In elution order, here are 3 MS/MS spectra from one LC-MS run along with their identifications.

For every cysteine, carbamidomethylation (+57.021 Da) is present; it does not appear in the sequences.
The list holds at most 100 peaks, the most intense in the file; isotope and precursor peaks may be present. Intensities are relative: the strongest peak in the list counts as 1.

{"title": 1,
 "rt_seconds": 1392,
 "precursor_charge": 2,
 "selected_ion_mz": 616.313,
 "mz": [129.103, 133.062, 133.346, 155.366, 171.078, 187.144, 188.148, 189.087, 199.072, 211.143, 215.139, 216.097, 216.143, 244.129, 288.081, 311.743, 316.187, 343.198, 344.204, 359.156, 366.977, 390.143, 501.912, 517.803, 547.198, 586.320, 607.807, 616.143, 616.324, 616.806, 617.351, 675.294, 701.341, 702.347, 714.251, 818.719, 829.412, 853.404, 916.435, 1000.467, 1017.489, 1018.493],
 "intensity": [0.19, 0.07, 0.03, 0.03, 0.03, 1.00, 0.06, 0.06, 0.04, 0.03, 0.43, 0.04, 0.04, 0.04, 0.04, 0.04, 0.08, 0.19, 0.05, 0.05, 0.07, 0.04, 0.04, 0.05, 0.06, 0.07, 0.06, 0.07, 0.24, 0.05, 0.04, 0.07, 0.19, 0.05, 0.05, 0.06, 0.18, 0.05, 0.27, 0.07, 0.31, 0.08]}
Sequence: TLTSQDDKPLN
Certainty: confident, 99%
Modified residues: none
Protein: NF-kappa-B-activating protein (NKAP, Q8N5F7)
Order not shown by the fragments: T1-L2, D7-K8, P9-L10
Interpreted peaks: y1 at 133.062, int TS-H2O at 171.078, a2 at 187.144, a2 13C at 188.148, int TS at 189.087, int PL at 211.143, b2 at 215.139, int SQ at 216.097, b2 13C at 216.143, int DK at 244.129, b3 at 316.187, y3 at 343.198, y3 13C at 344.204, int DDK at 359.156, y5 at 586.320, precursor-NH3++ at 607.807, y6 at 701.341, y6 13C at 702.347, y7 at 829.412, y8 at 916.435, y9-NH3 at 1000.467, y9 at 1017.489, y9 13C at 1018.493

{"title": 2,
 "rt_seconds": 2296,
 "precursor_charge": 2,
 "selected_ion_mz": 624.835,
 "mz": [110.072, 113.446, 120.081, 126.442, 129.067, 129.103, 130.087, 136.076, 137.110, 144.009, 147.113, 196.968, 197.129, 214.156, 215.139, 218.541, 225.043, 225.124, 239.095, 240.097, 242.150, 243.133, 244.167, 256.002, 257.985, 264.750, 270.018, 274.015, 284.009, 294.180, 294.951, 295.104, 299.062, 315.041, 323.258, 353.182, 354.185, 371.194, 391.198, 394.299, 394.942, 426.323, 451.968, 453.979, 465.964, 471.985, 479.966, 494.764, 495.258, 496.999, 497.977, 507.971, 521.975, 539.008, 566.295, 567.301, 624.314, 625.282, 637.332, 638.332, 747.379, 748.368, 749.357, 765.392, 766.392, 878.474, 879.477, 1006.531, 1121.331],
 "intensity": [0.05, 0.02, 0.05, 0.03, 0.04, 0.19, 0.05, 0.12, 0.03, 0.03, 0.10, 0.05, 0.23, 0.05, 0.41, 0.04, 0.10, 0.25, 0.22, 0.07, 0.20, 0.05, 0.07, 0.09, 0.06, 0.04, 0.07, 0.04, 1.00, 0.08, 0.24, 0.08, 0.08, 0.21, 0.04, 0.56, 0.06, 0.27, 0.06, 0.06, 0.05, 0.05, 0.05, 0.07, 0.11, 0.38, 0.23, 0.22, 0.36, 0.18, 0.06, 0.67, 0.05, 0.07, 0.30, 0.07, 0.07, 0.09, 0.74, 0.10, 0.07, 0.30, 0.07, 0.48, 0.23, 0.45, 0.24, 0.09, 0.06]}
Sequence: Q(deam)LQLQAASNFK
Certainty: confident, 98%
Modified residues: deamidation on Q1
Protein: Casein kinase II subunit beta (CSNK2B, P67870)
Order not shown by the fragments: Q1-L2, S8-N9
Interpreted peaks: Imm-F at 120.081, y1-H2O at 129.103, y1-NH3 at 130.087, y1 at 147.113, int LQ-CO at 214.156, a2 at 215.139, b2-H2O at 225.124, int LQ at 242.150, b2 at 243.133, y2 at 294.180, b3-H2O at 353.182, b3-H2O 13C at 354.185, b3 at 371.194, y3-NH3 at 391.198, y9-H2O++ at 494.764, y4 at 495.258, y5 at 566.295, y5 13C at 567.301, y6 at 637.332, y6 13C at 638.332, y7-H2O at 747.379, y7-NH3 at 748.368, y7 at 765.392, y7 13C at 766.392, y8 at 878.474, y8 13C at 879.477, y9 at 1006.531

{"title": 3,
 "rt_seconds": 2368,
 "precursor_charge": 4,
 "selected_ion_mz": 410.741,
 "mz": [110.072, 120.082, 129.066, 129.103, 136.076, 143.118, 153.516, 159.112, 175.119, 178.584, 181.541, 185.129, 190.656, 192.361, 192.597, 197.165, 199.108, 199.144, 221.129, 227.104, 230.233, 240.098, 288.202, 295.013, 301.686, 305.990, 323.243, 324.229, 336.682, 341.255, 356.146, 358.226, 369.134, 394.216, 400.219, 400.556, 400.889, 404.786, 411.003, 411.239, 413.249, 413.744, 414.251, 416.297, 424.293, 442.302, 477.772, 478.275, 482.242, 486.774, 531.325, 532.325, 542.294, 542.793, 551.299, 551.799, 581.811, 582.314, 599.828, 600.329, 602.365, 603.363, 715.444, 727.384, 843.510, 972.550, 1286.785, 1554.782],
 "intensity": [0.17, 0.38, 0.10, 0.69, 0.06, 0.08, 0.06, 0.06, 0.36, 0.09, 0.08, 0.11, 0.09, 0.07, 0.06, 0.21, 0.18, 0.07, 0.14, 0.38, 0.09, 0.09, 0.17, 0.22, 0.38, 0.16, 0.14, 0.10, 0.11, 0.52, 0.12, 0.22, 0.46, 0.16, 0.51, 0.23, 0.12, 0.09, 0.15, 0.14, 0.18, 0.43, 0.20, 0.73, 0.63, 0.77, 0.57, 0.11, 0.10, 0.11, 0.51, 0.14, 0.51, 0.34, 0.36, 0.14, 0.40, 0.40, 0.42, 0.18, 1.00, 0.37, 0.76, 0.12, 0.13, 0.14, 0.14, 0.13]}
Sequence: KVLTPEEQLADKLR
Certainty: confident, 99%
Modified residues: none
Protein: Eukaryotic translation initiation factor 3 subunit J (EIF3J, O75822)
Order not shown by the fragments: K1-L3
Interpreted peaks: y1 at 175.119, int LA at 185.129, int TP at 199.108, int PE at 227.104, y2 at 288.202, y5++ at 301.686, b3-H2O at 323.243, b3-NH3 at 324.229, b3 at 341.255, int PEE at 356.146, y6++ at 358.226, y10+++ at 400.219, y10+++ 13C at 400.556, y10+++ 13C2 at 400.889, y7-H2O++ at 413.249, y7-NH3++ at 413.744, y3 at 416.297, b4-H2O at 424.293, b4 at 442.302, y8-H2O++ at 477.772, y8-H2O++ 13C at 478.275, y8++ at 486.774, y4 at 531.325, y4 13C at 532.325, y9-H2O++ at 542.294, y9-H2O++ 13C at 542.793, y9++ at 551.299, y9++ 13C at 551.799, y10++ at 599.828, y10++ 13C at 600.329, y5 at 602.365, y5 13C at 603.363, y6 at 715.444, y7 at 843.510, y8 at 972.550

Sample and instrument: Derived from Homo sapiens. Fragment ions were generated by HCD.